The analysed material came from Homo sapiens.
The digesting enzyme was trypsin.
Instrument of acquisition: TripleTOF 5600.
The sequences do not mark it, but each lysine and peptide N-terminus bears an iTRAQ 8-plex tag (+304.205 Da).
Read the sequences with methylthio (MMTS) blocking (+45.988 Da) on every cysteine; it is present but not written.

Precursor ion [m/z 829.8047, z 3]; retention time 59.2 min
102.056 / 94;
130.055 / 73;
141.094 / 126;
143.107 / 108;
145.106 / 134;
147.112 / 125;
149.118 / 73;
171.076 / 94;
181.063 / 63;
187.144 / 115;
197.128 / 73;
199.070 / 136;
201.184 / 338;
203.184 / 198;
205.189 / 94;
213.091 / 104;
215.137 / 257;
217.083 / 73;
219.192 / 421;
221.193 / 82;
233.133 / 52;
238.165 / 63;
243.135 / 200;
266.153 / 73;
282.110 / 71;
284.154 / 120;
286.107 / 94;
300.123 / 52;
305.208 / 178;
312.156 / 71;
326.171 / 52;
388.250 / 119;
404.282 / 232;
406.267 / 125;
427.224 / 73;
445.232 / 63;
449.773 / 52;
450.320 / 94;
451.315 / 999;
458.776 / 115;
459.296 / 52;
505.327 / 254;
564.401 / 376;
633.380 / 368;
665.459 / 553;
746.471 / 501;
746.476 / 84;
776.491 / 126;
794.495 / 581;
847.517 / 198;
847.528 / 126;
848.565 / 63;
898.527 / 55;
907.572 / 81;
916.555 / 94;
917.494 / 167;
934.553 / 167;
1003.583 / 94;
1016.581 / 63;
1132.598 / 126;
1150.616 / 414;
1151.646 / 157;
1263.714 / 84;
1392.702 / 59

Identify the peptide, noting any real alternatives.
TVQLTSSELESTLETLK
Conf.: 0.99

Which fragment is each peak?
451.315,y1
564.401,y2
665.459,y3
794.495,y4
907.572,y5
406.267,b1
505.327,b2
633.380,b3
746.471,b4
847.517,b5
934.553,b6
1150.616,b8
1263.714,b9
776.491,y4-H2O
916.555,b6-H2O
1003.583,b7-H2O
1132.598,b8-H2O
187.144,int. LT-CO
197.128,int. LT-H2O
199.070,int. SE-H2O
215.137,int. LT
217.083,int. SE
243.135,int. EL
102.056,imm E

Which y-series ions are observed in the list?
y1, y2, y3, y4 and y5.

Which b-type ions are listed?
b1, b2, b3, b4, b5, b6, b8 and b9.

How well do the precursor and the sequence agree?
We calculate m/z 829.8053, so the error is -0.7 ppm.

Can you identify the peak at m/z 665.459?
Ion: y3. m/z: 665.459. Corresponds to the last 3 residues (TLK), charge 1+.